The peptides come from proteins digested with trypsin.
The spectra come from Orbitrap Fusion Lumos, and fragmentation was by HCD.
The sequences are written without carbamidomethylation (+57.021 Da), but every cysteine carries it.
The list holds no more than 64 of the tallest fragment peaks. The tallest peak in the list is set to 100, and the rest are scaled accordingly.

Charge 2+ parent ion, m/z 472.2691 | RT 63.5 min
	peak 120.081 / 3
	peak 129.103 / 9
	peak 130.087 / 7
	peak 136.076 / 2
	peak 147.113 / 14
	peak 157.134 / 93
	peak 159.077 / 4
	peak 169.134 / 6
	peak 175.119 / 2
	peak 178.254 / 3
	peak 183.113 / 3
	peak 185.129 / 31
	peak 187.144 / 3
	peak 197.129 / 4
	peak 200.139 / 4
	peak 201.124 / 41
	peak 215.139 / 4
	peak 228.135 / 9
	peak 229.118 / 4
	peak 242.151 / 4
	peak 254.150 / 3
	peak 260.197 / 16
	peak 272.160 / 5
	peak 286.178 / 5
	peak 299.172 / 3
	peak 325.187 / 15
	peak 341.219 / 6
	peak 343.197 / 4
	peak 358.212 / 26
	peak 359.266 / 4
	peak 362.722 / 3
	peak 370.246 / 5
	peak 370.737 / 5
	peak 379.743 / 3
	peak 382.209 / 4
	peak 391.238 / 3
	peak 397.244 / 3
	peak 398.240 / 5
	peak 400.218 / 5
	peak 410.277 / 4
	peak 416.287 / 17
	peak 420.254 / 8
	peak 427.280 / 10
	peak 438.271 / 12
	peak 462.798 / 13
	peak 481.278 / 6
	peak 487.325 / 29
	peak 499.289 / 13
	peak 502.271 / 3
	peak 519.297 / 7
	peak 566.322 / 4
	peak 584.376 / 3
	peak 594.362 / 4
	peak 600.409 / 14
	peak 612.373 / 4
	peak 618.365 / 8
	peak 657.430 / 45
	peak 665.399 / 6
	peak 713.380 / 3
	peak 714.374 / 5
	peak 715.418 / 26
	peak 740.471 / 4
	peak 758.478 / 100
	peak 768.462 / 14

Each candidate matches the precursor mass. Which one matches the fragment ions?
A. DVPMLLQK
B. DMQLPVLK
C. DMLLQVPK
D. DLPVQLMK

Candidate D.

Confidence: very high, 98%
Ion assignments: y1 (147.113) | y3 (391.238) | y4 (519.297) | y5 (618.365) | y6 (715.418) | y6^2 (358.212) | b2 (229.118) | y1-H2O (129.103) | y1-NH3 (130.087) | y4-NH3 (502.271) | a2 (201.124)
Probably co-isolated: ALTGLAGVLK, 2+, precursor 471.80. Ions: b2 (185.129) | y2 (260.197) | b3 (286.178) | b4 (343.197) | y3 (359.266) | y4 (416.287) | y5 (487.325) | y6 (600.409) | y7 (657.430) | y8 (758.478)